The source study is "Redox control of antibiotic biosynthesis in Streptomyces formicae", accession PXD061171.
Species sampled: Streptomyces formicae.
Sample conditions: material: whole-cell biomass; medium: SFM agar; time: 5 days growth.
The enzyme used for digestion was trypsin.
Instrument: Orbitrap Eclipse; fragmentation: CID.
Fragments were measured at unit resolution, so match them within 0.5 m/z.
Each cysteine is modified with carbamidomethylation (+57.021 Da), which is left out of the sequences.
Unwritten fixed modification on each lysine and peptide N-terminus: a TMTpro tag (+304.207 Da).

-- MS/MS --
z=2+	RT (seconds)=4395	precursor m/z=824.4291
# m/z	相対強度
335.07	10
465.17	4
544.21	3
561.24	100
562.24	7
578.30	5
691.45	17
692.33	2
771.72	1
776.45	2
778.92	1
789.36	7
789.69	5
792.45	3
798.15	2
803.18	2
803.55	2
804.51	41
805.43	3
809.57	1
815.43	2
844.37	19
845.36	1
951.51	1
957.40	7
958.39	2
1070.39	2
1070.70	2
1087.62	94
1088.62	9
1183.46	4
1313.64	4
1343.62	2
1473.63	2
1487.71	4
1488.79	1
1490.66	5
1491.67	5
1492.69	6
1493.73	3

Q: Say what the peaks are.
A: 335.07 is y2 | 561.24 is y4 | 844.37 is y7 | 957.40 is y8 | 1070.39 is y9 | 1183.46 is y10 | 465.17 is b1 | 578.30 is b2 | 691.45 is b3 | 804.51 is b4 | 1087.62 is b7 | 1313.64 is b9 | 1473.63 is b10 | 544.21 is y4-17 | 776.45 is a4 | 815.43 is prec-18(2+) | 562.24 is y4 M+1 | 692.33 is b3 M+1 | 805.43 is b4 M+1 | 845.36 is y7 M+1 | 958.39 is y8 M+1 | 1088.62 is b7 M+1

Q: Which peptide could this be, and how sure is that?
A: CLLLPADPECR
Confidence: 99%
Other possibilities: n/a

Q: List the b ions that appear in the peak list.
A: b1, b2, b3, b4, b7, b9 and b10.